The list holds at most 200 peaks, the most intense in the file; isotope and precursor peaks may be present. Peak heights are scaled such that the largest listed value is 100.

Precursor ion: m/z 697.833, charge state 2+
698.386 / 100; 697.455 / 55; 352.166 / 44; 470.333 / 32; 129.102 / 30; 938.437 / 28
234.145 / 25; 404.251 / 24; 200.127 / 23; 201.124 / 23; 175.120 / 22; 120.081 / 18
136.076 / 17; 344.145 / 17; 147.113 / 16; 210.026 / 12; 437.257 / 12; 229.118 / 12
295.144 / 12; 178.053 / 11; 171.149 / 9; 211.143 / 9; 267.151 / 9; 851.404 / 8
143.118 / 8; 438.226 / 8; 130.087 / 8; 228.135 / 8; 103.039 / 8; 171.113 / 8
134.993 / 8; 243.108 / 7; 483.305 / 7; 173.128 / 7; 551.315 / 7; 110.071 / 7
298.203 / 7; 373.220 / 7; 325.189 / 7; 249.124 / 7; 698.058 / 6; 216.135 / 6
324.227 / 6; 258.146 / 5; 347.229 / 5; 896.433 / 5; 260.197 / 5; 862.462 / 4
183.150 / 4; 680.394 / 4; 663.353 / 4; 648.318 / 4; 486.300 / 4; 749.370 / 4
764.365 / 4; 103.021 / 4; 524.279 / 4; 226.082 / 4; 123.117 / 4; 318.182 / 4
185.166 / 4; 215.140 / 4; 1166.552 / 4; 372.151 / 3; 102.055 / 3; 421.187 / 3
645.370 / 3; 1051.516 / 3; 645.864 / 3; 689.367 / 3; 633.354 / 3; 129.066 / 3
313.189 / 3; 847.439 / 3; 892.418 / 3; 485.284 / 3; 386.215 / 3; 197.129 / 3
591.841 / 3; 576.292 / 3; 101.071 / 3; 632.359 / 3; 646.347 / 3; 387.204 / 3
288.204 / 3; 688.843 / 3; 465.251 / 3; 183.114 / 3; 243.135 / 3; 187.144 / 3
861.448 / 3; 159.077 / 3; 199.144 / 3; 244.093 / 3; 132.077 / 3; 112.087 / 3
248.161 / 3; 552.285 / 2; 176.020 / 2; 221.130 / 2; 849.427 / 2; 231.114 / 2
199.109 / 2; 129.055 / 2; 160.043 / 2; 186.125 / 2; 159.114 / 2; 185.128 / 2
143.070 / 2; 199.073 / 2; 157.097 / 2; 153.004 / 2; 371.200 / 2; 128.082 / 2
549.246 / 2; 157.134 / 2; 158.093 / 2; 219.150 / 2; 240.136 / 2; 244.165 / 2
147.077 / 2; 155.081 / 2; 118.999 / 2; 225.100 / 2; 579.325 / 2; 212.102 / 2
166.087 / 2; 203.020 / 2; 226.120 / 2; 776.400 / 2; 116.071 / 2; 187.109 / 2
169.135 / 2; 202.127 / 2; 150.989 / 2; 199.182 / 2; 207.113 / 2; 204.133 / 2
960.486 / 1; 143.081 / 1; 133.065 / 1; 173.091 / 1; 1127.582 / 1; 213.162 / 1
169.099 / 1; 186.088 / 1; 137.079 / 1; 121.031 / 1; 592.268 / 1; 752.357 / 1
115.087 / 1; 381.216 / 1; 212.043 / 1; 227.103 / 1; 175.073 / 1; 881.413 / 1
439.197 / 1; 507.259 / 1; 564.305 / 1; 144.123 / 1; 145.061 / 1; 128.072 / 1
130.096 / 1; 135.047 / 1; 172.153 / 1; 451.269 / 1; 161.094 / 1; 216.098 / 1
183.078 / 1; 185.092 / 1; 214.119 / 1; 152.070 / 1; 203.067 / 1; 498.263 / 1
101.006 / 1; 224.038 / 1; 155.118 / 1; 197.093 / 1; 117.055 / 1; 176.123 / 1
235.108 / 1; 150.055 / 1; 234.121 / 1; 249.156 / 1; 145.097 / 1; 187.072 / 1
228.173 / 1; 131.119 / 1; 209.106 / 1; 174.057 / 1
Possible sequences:
1) DLDISSSTQC[+57.0215]LR	confident
Mods: carbamidomethylation on C10 | Chemical formula: C55H95N17O23S | Monoisotopic mass: 1393.6507 Da | Bonds covered: 8 of 11 | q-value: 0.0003 | From protein: Ribonucleases P/MRP protein subunit POP6 (POP6, P53218) | Species: Saccharomyces cerevisiae | Order not fixed by the main ion series: D1-L2, S7-T8, Q9-C10
Fragment matches: 101.071 -> imm(Q), 112.087 -> imm(R-NH3), 158.093 -> y1-NH3, 175.120 -> y1, 176.123 -> y1 13C, 201.124 -> a2, 202.127 -> a2 13C, 229.118 -> b2, 288.204 -> y2, 344.145 -> b3, 576.292 -> y4, 764.365 -> y6, 851.404 -> y7, 938.437 -> y8, 1051.516 -> y9, 1166.552 -> y10

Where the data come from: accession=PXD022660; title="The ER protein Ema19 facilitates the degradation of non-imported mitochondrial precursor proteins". Species in the dataset: Chlamydomonas reinhardtii and Saccharomyces cerevisiae. Digest: trypsin. The peptides were measured on Q Exactive HF. Where isotope peaks gave a fragment's charge, it was converted to its singly charged m/z.